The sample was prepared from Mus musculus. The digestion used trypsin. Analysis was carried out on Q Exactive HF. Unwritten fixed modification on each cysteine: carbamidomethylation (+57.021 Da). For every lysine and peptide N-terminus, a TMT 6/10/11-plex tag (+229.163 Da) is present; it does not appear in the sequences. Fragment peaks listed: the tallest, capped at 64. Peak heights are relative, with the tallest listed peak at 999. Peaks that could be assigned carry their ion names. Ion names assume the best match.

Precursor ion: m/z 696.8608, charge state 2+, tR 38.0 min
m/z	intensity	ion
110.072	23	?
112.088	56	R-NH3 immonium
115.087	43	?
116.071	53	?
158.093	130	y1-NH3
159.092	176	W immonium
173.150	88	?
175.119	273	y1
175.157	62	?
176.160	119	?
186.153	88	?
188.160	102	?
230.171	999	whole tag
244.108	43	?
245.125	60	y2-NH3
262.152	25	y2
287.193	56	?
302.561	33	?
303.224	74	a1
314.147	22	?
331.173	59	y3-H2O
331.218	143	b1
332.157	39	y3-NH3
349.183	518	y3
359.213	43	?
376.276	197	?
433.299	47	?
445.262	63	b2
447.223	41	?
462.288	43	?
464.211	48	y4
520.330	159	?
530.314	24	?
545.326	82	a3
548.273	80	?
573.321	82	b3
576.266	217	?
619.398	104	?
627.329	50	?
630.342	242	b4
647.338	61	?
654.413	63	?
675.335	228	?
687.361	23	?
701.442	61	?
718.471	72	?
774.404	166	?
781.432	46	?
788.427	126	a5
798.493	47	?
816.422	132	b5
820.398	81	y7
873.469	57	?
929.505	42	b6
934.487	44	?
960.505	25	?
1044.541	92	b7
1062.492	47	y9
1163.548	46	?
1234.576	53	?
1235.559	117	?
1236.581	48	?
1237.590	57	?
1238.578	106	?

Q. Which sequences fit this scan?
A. TNQGWLDSSR
Assignment confidence: near certain
Likely interfering peptide: GCEVVVSGK (2+), giving y1 = 376.276, y2 = 433.299, b2 = 447.223, y3 = 520.330, b3 = 576.266, y4 = 619.398, b4 = 675.335, y5 = 718.471, b5 = 774.404, b6 = 873.469, b7 = 960.505